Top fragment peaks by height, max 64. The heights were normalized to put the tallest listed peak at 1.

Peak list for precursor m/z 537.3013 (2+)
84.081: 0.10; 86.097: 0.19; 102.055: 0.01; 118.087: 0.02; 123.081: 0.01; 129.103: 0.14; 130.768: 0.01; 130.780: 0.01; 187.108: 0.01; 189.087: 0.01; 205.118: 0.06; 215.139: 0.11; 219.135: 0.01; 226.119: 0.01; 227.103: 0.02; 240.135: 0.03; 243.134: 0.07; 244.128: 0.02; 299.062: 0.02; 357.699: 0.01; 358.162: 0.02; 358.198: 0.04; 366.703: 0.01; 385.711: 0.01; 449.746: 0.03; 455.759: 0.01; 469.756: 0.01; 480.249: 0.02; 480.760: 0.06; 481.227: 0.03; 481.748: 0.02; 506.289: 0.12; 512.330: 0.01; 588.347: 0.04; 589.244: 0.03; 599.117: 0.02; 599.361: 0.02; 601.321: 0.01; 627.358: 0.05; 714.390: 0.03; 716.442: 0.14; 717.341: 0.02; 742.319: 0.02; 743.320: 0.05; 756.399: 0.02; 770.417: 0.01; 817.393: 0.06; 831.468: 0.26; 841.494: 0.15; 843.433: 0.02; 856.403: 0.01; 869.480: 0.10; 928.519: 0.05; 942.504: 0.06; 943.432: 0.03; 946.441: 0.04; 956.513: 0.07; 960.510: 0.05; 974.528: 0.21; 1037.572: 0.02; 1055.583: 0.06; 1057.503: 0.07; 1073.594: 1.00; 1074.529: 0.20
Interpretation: LEDKRQVSV, 99%
Modified residues: none
Formula: C45H80N14O16
Intensity explained: 63%
Source protein: Ras-related protein Ral-A (RALA, P11233)
Order not shown by the fragments: R5-Q6
Peaks accounted for: imm K-NH3 (84.081), imm L/I (86.097), imm E (102.055), y_1 (118.087), y_2-H2O (187.108), y_2 (205.118), a_2 (215.139), b_2 (243.134), b_3 (358.162), b_6 2+ (385.711), b_8-H2O 2+ (469.756), y_8 2+ (480.760), internal KRQV (512.330), y_5 (588.347), y_6 (716.442), b_6 (770.417), y_7 (831.468), a_7 (841.494), b_7 (869.480), a_8 (928.519), y_8-H2O (942.504), b_8 (956.513), y_8 (960.510), p (1073.594)
Further peaks fit a co-eluting peptide: KESEDKPEI (2+), giving y_3 (358.198), b_5 (589.244), y_5 (601.321), b_6 (717.341), y_7 (817.393), b_8 (943.432), y_8 (946.441)

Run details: The sample material stems from Homo sapiens. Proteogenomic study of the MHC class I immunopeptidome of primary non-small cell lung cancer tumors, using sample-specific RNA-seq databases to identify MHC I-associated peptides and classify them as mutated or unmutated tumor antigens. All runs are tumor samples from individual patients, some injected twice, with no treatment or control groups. Sample conditions: material: lung tumor tissue; clinical group: non-small cell lung carcinoma; extract: MHC class I immunoprecipitation (W6/32), eluted peptides. The spectra come from peptides that were not subjected to protease digestion. Instrument of acquisition: orbitrap.